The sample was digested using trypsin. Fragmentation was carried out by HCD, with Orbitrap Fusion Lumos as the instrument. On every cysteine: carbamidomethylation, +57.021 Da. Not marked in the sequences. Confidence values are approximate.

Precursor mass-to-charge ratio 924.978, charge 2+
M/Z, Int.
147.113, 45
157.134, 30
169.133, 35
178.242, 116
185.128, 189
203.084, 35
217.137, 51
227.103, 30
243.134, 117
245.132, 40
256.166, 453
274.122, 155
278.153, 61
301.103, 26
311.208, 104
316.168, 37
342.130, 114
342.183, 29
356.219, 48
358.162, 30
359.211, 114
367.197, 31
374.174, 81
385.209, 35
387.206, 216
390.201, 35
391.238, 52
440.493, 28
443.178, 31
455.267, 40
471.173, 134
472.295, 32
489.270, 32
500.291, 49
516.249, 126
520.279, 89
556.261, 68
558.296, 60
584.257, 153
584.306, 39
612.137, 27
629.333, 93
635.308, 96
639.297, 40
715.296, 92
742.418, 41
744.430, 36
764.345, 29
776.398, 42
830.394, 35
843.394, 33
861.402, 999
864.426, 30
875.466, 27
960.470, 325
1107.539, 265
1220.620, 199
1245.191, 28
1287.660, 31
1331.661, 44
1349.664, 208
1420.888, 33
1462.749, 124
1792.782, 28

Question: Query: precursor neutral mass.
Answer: 1847.941 Da, calculated as (m/z − 1.00728) × 2.

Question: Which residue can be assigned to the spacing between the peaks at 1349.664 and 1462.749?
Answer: Gap of 113.085 observed, consistent with residue mass 113.084 for leucine or isoleucine (L/I).

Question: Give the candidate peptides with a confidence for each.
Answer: IAAMIELFVPEDELMK (prob. 99%)

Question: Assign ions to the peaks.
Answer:
* 861.402 = y7
* 256.166 = b3
* 960.470 = y8
* 1107.539 = y9
* 387.206 = b4
* 1349.664 = y11
* 1220.620 = y10
* 185.128 = b2
* 274.122 = internal AAM
* 584.257 = internal PEDEL
* 471.173 = internal PEDE
* 1462.749 = y12
* 243.134 = internal IE
* 342.130 = internal PED
* 359.211 = a4
* 635.308 = y5
* 629.333 = b6
* 715.296 = internal PEDELM
* 520.279 = y4
* 374.174 = internal MIE
* 278.153 = y2
* 391.238 = y3
* 217.137 = internal MI-CO
* 500.291 = b5
* 356.219 = internal IEL
* 147.113 = y1
* 1331.661 = y11-H2O
* 742.418 = b7
* 245.132 = internal MI
* 316.168 = internal AMI
* 390.201 = internal ELF
* 203.084 = internal AM
* 843.394 = y7-H2O
* 472.295 = a5
* 489.270 = internal ELFV
* 227.103 = internal PE
* 358.162 = internal DEL
* 157.134 = a2
* 764.345 = y6

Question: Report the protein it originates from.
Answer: Adenylate kinase (adk, A0A0H5B5V6), residues 109 to 124.

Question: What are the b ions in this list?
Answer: b2, b3, b4, b5, b6 and b7.

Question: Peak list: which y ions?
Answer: y1, y2, y3, y4, y5, y6, y7, y8, y9, y10, y11 and y12.